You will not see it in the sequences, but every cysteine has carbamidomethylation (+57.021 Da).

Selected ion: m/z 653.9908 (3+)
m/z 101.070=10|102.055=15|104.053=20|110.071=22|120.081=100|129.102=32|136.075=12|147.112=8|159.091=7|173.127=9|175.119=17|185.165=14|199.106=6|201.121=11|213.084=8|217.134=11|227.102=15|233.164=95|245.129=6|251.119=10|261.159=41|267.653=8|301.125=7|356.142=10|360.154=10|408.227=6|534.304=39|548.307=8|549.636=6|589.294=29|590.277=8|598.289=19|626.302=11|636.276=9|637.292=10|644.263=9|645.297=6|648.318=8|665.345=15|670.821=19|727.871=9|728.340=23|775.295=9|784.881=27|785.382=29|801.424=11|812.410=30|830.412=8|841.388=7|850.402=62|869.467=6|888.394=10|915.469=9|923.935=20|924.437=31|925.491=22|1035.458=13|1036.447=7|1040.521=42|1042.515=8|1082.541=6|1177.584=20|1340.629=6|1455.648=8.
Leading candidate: LFMLDYHDIFMPYVR
ID confidence: 99%
Chemical formula: C94H134N20O22S2
Matched intensity: 67%
Order not shown by the fragments: P12-V14
Ions assigned:
m/z 101.070=10 "?"|102.055=15 "?"|104.053=20 "imm M"|110.071=22 "imm H"|120.081=100 "imm F"|129.102=32 "?"|136.075=12 "imm Y"|147.112=8 "?"|159.091=7 "?"|173.127=9 "?"|175.119=17 "y1"|185.165=14 "?"|199.106=6 "?"|201.121=11 "?"|213.084=8 "?"|217.134=11 "?"|227.102=15 "?"|233.164=95 "a2"|245.129=6 "int(ML)"|251.119=10 "?"|261.159=41 "b2"|267.653=8 "y4^2"|301.125=7 "?"|356.142=10 "?"|360.154=10 "?"|408.227=6 "?"|534.304=39 "y4"|548.307=8 "?"|549.636=6 "?"|589.294=29 "y9^2"|590.277=8 "?"|598.289=19 "?"|626.302=11 "?"|636.276=9 "?"|637.292=10 "?"|644.263=9 "?"|645.297=6 "?"|648.318=8 "?"|665.345=15 "y5"|670.821=19 "y10^2"|727.871=9 "?"|728.340=23 "y11^2"|775.295=9 "?"|784.881=27 "y12^2"|785.382=29 "y12^2 13C"|801.424=11 "?"|812.410=30 "y6"|830.412=8 "?"|841.388=7 "y13-H2O^2"|850.402=62 "y13^2"|869.467=6 "?"|888.394=10 "?"|915.469=9 "?"|923.935=20 "y14^2"|924.437=31 "y14^2 13C"|925.491=22 "y7"|1035.458=13 "b8"|1036.447=7 "?"|1040.521=42 "y8"|1042.515=8 "?"|1082.541=6 "?"|1177.584=20 "y9"|1340.629=6 "y10"|1455.648=8 "?".

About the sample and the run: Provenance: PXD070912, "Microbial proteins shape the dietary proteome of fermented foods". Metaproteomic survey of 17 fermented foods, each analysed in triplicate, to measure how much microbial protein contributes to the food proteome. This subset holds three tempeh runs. The digestion used trypsin. Precursors were fragmented using HCD; instrument: Orbitrap Exploris 480.